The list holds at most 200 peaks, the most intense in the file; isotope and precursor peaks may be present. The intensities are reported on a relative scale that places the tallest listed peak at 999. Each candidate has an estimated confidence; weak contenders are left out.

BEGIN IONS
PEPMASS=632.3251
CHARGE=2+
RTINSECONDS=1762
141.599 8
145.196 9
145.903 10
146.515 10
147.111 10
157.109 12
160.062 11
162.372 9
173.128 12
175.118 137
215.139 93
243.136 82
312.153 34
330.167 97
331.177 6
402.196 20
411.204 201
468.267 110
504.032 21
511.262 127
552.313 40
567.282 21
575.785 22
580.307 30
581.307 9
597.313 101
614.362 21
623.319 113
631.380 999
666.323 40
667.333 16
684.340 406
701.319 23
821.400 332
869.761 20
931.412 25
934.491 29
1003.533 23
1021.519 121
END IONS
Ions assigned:
* 684.340 = y6
* 821.400 = y7
* 411.204 = y7^2+
* 175.118 = y1
* 511.262 = y9^2+
* 1021.519 = y9
* 623.319 = p-H2O^2+
* 468.267 = y4
* 597.313 = y5
* 330.167 = b3
* 215.139 = a2
* 243.136 = b2
* 552.313 = a5
* 666.323 = y6-H2O
* 312.153 = b3-H2O
* 580.307 = b5
* 934.491 = y8
* 575.785 = y10^2+
* 402.196 = y7-H2O^2+
* 157.109 = y1-H2O
* 581.307 = b5 isotope
Likeliest peptide: LESLHSEGVHR (99%)
Theoretical neutral mass: 1262.6367 Da
Matched intensity: 63%
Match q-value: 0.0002
Precursor neutral mass: 1262.636 Da
Order not shown by the fragments: G8-H10

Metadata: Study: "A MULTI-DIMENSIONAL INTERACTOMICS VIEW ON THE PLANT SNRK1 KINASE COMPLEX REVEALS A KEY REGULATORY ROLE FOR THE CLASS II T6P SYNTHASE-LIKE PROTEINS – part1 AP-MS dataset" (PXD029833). Derived from Arabidopsis thaliana. Proteins were cut into peptides with trypsin.